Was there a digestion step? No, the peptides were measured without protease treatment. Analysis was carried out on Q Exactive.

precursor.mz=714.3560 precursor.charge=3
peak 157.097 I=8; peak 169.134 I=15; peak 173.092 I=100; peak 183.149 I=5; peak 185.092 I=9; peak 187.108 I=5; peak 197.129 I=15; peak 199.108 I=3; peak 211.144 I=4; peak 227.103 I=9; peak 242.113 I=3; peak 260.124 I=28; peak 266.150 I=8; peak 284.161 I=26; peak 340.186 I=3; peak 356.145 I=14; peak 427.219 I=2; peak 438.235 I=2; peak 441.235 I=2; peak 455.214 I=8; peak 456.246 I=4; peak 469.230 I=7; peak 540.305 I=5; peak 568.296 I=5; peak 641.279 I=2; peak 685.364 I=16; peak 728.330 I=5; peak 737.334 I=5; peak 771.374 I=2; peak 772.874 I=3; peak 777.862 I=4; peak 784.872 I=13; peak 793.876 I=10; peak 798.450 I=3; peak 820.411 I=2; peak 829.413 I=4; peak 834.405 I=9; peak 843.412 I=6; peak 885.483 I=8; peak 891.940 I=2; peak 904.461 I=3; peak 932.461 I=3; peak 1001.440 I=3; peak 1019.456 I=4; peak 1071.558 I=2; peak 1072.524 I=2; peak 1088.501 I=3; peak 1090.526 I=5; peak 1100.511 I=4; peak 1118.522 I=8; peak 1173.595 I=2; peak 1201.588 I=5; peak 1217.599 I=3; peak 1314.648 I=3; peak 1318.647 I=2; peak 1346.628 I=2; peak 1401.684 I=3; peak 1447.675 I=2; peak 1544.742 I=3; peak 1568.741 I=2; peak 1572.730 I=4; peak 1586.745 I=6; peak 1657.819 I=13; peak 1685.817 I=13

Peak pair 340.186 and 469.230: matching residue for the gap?
The difference is 129.044, which corresponds to glutamate (E), residue mass 129.043.

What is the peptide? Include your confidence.
LPEEVGEYRQPSGGSVPVSPG
How sure: 99%

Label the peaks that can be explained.
157.097 int(VG), 169.134 int(VP-CO), 173.092 y_2+, 183.149 a_2+, 185.092 int(PS), 187.108 int(SV), 197.129 int(VP), 199.108 int(PE-CO), 211.144 b_2+, 227.103 int(PE), 242.113 y_3-H2O+, 260.124 y_3+, 266.150 int(SVP-H2O), 284.161 int(SVP), 340.186 b_3+, 356.145 int(PEE), 438.235 y_5-H2O+, 441.235 a_4+, 455.214 int(PEEV), 456.246 y_5+, 469.230 b_4+, 540.305 a_5+, 568.296 b_5+, 641.279 int(PEEVGE), 784.872 b_15-H2O++, 793.876 b_15++, 834.405 b_16-H2O++, 891.940 b_17++, 932.461 b_18-H2O++, 1173.595 a_10+, 1201.588 b_10+, 1568.741 b_15-H2O+, 1586.745 b_15+, 1657.819 a_16+, 1685.817 b_16+